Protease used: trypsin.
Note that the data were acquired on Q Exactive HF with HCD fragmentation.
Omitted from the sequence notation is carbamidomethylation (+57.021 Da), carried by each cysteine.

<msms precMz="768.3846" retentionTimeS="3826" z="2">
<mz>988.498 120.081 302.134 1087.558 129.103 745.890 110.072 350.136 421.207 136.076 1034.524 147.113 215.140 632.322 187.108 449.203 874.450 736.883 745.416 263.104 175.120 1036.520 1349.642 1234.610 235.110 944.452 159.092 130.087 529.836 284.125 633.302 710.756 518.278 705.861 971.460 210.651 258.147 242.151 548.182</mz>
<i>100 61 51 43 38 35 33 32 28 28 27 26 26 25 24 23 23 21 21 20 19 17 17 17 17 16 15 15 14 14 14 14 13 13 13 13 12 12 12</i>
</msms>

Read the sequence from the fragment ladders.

Charge 2+ and m/z 768.3846 put the neutral mass of the precursor at 1534.755 Da.

In the y series, reading runs from the C-terminus and begins at water plus a proton (19.018):
y1 147.113: +128.095 = K
y 518.278: +371.165 = a gap that this step does not resolve
y 632.322: +114.044 = N
y 745.416: +113.094 = L/I
y 874.450: +129.034 = E
y 988.498: +114.048 = N
y 1087.558: +99.060 = V
y 1234.610: +147.052 = F
y 1349.642: +115.032 = D
Beyond the last y ion, up to the whole peptide (MH+): 186.12 = perhaps S + V (order unknown)

We read the b series from the N-terminus, starting from a proton (1.007):
b2 187.108: +186.101 = perhaps S + V (order unknown)
b3 302.134: +115.026 = D
b4 449.203: +147.069 = F

From these steps alone: (186.101 Da)DFVNELN(371.165 Da)K. I and L are not distinguished.

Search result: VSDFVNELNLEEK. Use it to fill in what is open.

186.101 Da is VS, whose residues add up to 186.100.
371.165 Da is LEE, whose residues add up to 371.169.
The peptide's calculated mass is 1534.752 Da.

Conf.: secure, 99%
Fragment assignments:
mz,ion
120.081,Imm-F
129.103,y1-H2O
130.087,y1-NH3
147.113,y1
187.108,b2
258.147,y2-H2O
263.104,internal DF
284.125,b3-H2O
302.134,b3
350.136,internal SDF
421.207,a4
449.203,b4
518.278,y4
632.322,y5
745.416,y6
874.450,y7
971.460,y8-NH3
988.498,y8
1087.558,y9
1234.610,y10
1349.642,y11